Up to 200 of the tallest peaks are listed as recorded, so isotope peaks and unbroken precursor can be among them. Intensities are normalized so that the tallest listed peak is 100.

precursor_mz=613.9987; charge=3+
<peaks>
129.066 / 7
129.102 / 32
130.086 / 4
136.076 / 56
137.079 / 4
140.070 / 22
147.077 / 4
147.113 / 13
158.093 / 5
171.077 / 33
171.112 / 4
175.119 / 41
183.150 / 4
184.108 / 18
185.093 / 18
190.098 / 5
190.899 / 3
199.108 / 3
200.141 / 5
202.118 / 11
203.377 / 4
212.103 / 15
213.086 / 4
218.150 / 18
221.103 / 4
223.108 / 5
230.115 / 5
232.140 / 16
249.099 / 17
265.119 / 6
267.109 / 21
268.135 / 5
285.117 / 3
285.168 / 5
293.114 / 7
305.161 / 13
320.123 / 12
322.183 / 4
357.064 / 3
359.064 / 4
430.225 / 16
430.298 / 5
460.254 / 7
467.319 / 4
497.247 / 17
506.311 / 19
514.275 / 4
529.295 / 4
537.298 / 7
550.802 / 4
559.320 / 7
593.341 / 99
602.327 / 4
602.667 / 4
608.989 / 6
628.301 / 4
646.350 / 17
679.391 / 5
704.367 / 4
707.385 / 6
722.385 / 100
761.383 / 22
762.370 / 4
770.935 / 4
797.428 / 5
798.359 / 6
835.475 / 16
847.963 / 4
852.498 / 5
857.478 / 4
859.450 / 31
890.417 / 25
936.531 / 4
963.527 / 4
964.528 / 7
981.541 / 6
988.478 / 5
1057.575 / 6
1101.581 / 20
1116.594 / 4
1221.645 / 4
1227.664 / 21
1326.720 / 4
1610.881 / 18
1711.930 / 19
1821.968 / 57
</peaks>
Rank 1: QTAGRPIKEHESALFR [0.99]
Chemical formula: C80H130N26O24
Monoisotopic mass: 1838.9751 Da
Mass error: -0.5 ppm
Share of listed intensity explained: 50%
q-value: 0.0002
Order not shown by the fragments: A3-R5, P6-I7, A13-F15
Ions assigned:
129.066	internal-AG
158.093	y1-17
175.119	y1
202.118	a2
212.103	b2-18
213.086	b2-17
230.115	b2
249.099	internal-EH-18
267.109	internal-EH
285.168	internal-AGR
305.161	y2-17
430.225	y7(2+)
497.247	b5-17
506.311	y4
514.275	b5
550.802	b10-18(2+)
593.341	y5
704.367	y6-18
707.385	b7-17
722.385	y6
797.428	y14-17(2+)
835.475	b8-17
847.963	y15-17(2+)
852.498	b8
859.450	y7
964.528	b9-17
981.541	b9
988.478	y8
1101.581	b10-17
1116.594	y9
1326.720	y11
1610.881	y14
1711.930	y15

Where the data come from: In terms of species, the sample is from Verticillium dahliae JR2. Mycelium grown 5 days in potato dextrose medium; protein extraction, GFP-Trap agarose pull-down, chloroform-methanol extraction, trypsin digest with RapiGest, StageTip cleanup; nanoLC-MS/MS on Q Exactive HF (HCD), MaxQuant/Perseus label-free analysis. Experimental condition: strain: JR2; material: mycelium; medium: potato dextrose medium; time: 5 days growth; extract: GFP-Trap pull-down eluate. Proteolysis: trypsin. The mass spectrometer used for acquisition was Q Exactive HF. Fragments with a clear isotope pattern were recalculated as singly charged ions.